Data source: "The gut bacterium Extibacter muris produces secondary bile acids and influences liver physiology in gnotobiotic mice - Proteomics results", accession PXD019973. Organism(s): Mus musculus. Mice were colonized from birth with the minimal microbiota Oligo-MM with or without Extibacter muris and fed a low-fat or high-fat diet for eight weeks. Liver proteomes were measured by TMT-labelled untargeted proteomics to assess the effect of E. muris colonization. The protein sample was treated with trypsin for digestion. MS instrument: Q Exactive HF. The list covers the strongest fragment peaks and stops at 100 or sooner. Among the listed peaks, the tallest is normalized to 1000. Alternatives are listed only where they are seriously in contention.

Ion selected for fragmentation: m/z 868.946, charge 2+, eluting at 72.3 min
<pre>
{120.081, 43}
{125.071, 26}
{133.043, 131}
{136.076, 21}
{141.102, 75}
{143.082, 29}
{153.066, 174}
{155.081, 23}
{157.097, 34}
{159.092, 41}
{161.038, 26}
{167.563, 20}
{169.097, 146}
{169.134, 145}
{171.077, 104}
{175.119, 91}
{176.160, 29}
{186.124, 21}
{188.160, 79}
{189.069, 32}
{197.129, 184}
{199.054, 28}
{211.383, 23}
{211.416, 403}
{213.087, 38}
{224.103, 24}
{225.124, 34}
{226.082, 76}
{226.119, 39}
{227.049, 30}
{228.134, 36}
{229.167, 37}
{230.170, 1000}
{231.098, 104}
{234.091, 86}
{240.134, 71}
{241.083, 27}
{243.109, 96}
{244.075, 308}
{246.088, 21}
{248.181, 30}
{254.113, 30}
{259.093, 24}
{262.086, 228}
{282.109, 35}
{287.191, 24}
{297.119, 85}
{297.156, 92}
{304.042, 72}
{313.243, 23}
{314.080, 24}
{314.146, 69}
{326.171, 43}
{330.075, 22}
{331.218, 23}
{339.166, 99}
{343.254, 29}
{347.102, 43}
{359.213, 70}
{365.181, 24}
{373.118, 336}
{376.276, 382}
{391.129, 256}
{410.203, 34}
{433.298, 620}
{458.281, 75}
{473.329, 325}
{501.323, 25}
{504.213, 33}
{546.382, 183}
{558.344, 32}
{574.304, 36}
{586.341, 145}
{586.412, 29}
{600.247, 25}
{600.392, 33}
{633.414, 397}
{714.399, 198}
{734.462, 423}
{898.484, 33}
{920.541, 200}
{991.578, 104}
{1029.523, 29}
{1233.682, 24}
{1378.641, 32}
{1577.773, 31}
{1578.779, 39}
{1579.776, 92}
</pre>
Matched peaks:
mz,ion
376.276,y1 +K[TMT6plex]
433.298,y2 +G
546.382,y3 +L
633.414,y4 +S
734.462,y5 +T
920.541,y6 +W
991.578,y7 +A
1233.682,y9 +NQ
262.086,b2 +C[Carbamidomethyl]T
391.129,b3 +E
504.213,b4 +L
244.075,b2-H2O
373.118,b3-H2O
600.247,b5-H2O
133.043,a1
234.091,a2
213.087,int. TE-H2O
228.134,int. LN
231.098,int. TE
243.109,int. NQ
314.146,int. NQA
159.092,immonium W
230.170,whole tag
Possible sequences:
1. C[Carbamidomethyl]TELNQAWTSLGK[TMT6plex] 99%
Theoretical neutral mass: 1735.8766 Da | Matched intensity: 56% | Bonds covered: 10 of 12 | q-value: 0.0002 | From protein: Spectrin alpha chain, non-erythrocytic 1 (Sptan1, P16546) | Position in protein: 1314-1326 | Species: Mus musculus